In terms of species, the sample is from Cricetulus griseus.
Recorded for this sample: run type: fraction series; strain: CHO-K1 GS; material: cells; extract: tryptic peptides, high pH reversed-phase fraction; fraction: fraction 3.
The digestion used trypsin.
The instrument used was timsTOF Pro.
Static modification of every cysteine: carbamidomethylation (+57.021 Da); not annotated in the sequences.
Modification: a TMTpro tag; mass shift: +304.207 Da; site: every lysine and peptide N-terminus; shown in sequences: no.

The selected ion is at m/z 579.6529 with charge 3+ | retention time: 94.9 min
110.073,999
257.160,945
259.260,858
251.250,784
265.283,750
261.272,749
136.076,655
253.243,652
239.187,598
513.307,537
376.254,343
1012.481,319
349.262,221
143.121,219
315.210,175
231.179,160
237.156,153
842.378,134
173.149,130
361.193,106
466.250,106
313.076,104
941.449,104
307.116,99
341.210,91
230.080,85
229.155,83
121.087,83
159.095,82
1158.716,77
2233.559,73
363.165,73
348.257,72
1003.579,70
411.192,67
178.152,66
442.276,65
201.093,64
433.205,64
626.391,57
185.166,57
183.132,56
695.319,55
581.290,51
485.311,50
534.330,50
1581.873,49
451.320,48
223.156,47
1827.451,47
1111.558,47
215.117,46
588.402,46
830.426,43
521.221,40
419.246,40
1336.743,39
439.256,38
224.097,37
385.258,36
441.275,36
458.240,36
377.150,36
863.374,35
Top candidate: AHLVAVFNDYQR - very high
Modifications: only the fixed ones
Calculated mass: 1735.9330 Da
Backbone bonds with an ion: 8 of 11
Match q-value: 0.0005
Protein match: Annexin (Anxa11, G3HHA9)
Taxon: Cricetulus griseus
Precursor neutral mass: 1735.937 Da
Stretches of unproven order: N8-D9, Y10-R12
Annotated peaks: immonium H (110.07); b2^2 (257.16); immonium Y (136.08); b2 (513.31); b1 (376.25); y8 (1012.48); y6 (842.38); y3 (466.25); y7 (941.45); a1 (348.26); b3 (626.39); y5 (695.32); a2 (485.31); y9 (1111.56)